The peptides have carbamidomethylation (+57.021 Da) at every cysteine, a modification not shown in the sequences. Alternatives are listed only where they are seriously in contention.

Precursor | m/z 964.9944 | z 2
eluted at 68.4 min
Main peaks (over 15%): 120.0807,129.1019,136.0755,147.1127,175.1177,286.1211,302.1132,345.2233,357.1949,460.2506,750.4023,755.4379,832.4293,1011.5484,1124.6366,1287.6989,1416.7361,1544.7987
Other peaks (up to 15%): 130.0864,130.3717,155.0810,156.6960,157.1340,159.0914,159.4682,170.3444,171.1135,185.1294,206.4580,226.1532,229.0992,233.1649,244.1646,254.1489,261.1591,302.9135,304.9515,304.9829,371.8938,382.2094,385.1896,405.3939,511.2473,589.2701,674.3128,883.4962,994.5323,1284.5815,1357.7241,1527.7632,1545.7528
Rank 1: MPGVQEYIQQPVVN(+0.98)GLR
How sure: very strong, 99%
Mods: deamidation on N14; Chemical formula: C85H137N23O26S; Calculated monoisotopic mass: 1927.9826 Da; Mass error: -4.3 ppm; Share of listed intensity explained: 64%; Backbone bonds with an ion: 12 of 16; Residues the ladder does not order: M1-P2, P11-V13, G15-L16
Assigned peaks:
136.0755  immonium Y
155.0810  internal PG
171.1135  internal GL
175.1177  y1
229.0992  b2
254.1489  internal PGV
286.1211  b3
345.2233  y3
357.1949  a4
382.2094  internal PGVQ
385.1896  b4
460.2506  y4
511.2473  internal PGVQE
674.3128  internal PGVQEY
755.4379  y7
883.4962  y8
994.5323  y9-NH3
1011.5484  y9
1124.6366  y10
1287.6989  y11
1416.7361  y12
1527.7632  y13-NH3
1544.7987  y13

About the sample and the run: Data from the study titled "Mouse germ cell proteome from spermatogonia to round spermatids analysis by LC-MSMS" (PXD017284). Sample: Mus musculus. The digestion used trypsin. Spectra were acquired by HCD fragmentation; the instrument was Q Exactive HF.